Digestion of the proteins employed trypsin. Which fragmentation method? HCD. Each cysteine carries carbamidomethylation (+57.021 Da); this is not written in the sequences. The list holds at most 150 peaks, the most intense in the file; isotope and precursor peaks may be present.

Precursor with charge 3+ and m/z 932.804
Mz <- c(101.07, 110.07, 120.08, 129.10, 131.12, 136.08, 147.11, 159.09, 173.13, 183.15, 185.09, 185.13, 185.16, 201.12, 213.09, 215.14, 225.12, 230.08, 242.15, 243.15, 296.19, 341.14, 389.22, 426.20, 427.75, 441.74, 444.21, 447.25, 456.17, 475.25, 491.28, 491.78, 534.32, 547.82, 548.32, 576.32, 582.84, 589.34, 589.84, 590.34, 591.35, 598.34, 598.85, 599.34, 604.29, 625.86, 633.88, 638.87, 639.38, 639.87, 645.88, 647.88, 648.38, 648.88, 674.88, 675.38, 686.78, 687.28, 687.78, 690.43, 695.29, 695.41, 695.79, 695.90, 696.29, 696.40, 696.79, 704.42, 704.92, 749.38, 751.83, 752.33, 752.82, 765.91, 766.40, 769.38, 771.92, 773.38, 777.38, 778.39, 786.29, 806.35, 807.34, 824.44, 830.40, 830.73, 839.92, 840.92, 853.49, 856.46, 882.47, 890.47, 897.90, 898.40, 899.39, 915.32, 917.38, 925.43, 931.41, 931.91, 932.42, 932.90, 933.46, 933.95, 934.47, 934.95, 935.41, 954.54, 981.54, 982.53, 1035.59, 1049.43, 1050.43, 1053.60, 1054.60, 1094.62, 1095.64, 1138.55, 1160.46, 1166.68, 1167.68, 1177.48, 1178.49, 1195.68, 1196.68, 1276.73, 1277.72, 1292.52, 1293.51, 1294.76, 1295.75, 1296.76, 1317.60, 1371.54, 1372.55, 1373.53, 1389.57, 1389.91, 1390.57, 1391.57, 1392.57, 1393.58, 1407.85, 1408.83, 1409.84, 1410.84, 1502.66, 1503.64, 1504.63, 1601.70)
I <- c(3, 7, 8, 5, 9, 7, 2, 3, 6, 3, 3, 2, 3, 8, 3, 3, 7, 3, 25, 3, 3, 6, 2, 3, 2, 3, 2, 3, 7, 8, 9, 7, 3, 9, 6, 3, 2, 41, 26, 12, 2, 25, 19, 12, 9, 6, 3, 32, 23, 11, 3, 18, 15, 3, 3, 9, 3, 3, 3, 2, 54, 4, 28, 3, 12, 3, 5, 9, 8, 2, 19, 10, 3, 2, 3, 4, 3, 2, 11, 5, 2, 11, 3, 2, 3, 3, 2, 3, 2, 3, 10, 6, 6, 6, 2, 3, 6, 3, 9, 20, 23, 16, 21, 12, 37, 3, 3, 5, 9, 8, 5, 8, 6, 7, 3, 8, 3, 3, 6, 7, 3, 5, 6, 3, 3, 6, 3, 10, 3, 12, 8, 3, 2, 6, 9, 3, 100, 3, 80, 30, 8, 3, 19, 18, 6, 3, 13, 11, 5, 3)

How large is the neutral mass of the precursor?
2795.390 Da, from (m/z − 1.00728) × 3.

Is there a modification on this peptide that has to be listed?
None to report.

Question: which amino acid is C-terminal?
K = lysine.

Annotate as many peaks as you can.
y1 +K = 147.11, y4 +AQE = 475.25, y5 +E = 604.29, y7 +SD = 806.35, y9 +DQ = 1049.43, y10 +Q = 1177.48, y11 +D = 1292.52, y12 +P = 1389.57, y12 2+ = 695.29, y13 +L = 1502.66, y13 2+ = 751.83, y14 +V = 1601.70, b2 +LQ = 242.15, b3 +F = 389.22, b6 +KDH = 769.38, b7 +I = 882.47, b7 2+ = 441.74, b8 +V = 981.54, b8 2+ = 491.28, b9 +L = 1094.62, b9 2+ = 547.82, b10 +T = 1195.68, b10 2+ = 598.34, b11 +V = 1294.76, b11 2+ = 647.88, b12 +L = 1407.85, b12 2+ = 704.42, y1-H2O = 129.10, y8-NH3 = 917.38, y10-NH3 = 1160.46, y12-H2O = 1371.54, y12-NH3 = 1372.55, y12-NH3 2+ = 686.78, b2-NH3 = 225.12, b10-H2O 2+ = 589.34, b11-H2O = 1276.73, b11-H2O 2+ = 638.87, b12-H2O 2+ = 695.41, a10 = 1167.68, internal TV-CO = 173.13, internal PD-CO = 185.09, internal TV = 201.12, internal PD = 213.09, internal LT = 215.14, internal PDQ = 341.14, internal PDQD = 456.17, imm(Q) = 101.07, imm(H) = 110.07, imm(F) = 120.08, b2 isotope = 243.15, b8 2+ isotope = 491.78, b9 2+ isotope = 548.32, b10-H2O 2+ isotope = 589.84, b10-H2O 2+ 2nd isotope = 590.34, b10 2+ isotope = 598.85, b10 2+ 2nd isotope = 599.34, b11-H2O 2+ isotope = 639.38, b11 2+ isotope = 648.38, b11 2+ 2nd isotope = 648.88, y12-NH3 2+ isotope = 687.28, y12-NH3 2+ 2nd isotope = 687.78, y12 2+ isotope = 695.79, y12 2+ 2nd isotope = 696.29, y12 2+ 3rd isotope = 696.79, b12 2+ isotope = 704.92, y13 2+ isotope = 752.33, y9 isotope = 1050.43, b11-H2O isotope = 1277.72, y12 isotope = 1390.57, y12 2nd isotope = 1391.57, y12 3rd isotope = 1392.57

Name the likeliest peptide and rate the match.
1. LQFKDHIVLTVLPDQDQSDEAQEK 0.99

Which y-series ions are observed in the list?
y1, y4, y5, y7, y9, y10, y11, y12, y13 and y14.